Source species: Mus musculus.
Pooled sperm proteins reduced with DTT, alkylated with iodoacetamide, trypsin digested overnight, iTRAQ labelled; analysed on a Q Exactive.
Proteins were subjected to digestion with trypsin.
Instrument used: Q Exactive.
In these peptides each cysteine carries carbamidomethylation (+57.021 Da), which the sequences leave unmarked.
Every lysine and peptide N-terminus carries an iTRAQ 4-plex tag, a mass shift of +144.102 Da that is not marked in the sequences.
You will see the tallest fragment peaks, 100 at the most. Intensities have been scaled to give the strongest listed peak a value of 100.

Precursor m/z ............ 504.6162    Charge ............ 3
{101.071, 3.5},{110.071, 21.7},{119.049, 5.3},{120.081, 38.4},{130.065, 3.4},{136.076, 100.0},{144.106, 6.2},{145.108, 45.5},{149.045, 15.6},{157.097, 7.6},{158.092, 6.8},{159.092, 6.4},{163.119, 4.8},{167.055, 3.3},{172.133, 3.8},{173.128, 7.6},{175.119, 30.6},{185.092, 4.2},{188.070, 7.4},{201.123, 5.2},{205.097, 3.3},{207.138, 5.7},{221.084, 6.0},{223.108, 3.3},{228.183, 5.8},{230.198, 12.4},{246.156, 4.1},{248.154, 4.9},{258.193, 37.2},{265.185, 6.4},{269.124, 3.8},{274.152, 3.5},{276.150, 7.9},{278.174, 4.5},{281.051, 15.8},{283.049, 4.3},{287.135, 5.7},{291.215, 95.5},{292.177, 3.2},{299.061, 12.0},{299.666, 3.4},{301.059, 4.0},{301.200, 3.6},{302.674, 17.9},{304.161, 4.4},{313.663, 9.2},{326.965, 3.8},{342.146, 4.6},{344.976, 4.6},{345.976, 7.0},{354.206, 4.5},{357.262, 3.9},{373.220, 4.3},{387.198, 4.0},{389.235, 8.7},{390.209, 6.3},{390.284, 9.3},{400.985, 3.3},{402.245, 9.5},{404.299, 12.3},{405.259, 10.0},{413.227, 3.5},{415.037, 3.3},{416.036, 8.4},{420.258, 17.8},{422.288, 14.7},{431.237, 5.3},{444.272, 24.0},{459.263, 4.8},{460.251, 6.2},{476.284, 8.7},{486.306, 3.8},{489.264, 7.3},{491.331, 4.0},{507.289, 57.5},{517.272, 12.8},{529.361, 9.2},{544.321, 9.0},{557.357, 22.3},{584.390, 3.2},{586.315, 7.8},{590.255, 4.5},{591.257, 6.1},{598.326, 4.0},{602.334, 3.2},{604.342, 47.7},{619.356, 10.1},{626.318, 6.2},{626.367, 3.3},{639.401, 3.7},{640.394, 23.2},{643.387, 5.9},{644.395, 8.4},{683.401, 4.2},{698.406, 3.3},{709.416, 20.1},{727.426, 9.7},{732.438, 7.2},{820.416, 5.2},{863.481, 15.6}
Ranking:
1) LWLTSYPSEK | secure, 99%
Molecular formula: C66[13C]6H110N14[15N]2O19 | Calculated mass: 1510.8275 Da | Share of listed intensity explained: 48% | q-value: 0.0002 | From protein: Dynein axonemal heavy chain 3 (Dnah3, Q8BW94) | Location: 3577-3586
Peak assignments: imm. Y = 136.076, y1 = 291.215, y3 = 507.289, y4 = 604.342, cleaved tag = 145.108, b1 = 258.193, b2 = 444.272, b4-H2O = 640.394, b3 = 557.357, y4(2+) = 302.674, y2 = 420.258, a1 = 230.198, b5-H2O = 727.426, y2-H2O = 402.245, a3 = 529.361, int PS-CO = 157.097, imm. W = 159.092, int PS = 185.092